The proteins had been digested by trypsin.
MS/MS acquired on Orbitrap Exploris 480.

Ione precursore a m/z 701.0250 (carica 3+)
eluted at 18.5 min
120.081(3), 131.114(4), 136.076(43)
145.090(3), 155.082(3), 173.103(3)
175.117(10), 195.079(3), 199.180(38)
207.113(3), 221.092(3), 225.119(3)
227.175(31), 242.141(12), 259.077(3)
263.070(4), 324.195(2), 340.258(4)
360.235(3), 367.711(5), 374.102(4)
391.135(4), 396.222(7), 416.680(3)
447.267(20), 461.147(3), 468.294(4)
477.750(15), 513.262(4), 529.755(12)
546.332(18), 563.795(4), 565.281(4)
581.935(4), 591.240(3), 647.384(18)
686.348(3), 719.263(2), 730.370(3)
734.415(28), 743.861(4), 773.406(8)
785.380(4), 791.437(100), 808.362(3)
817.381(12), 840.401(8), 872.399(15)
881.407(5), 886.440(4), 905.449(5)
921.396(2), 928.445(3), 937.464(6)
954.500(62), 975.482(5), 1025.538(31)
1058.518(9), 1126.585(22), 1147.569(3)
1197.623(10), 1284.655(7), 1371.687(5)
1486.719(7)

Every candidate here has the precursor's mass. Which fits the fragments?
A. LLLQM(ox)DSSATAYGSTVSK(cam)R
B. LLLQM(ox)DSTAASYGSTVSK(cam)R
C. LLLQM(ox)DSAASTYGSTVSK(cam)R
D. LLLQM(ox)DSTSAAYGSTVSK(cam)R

Best fit: A
b and y ions that find a matching peak: 27 for A, 23 for B, 23 for C and 24 for D.

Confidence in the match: fairly confident
Ions assigned: y1+ at 175.117 | y2+ at 360.235 | y3+ at 447.267 | y4+ at 546.332 | y5+ at 647.384 | y5++ at 324.195 | y6+ at 734.415 | y6++ at 367.711 | y7+ at 791.437 | y7++ at 396.222 | y8+ at 954.500 | y8++ at 477.750 | y9+ at 1025.538 | y10+ at 1126.585 | y10++ at 563.795 | y11+ at 1197.623 | y12+ at 1284.655 | y13+ at 1371.687 | y13++ at 686.348 | y14+ at 1486.719 | y14++ at 743.861 | y15++ at 817.381 | y16++ at 881.407 | b2+ at 227.175 | b3+ at 340.258 | b9+ at 975.482 | b11+ at 1147.569 | y15-CH4SO++ at 785.380 | y16-H2O++ at 872.399 | b8-H2O+ at 886.440 | b10-H2O+ at 1058.518 | a2+ at 199.180 | internal YG at 221.092 | internal M(ox)D at 263.070 | immonium Y at 136.076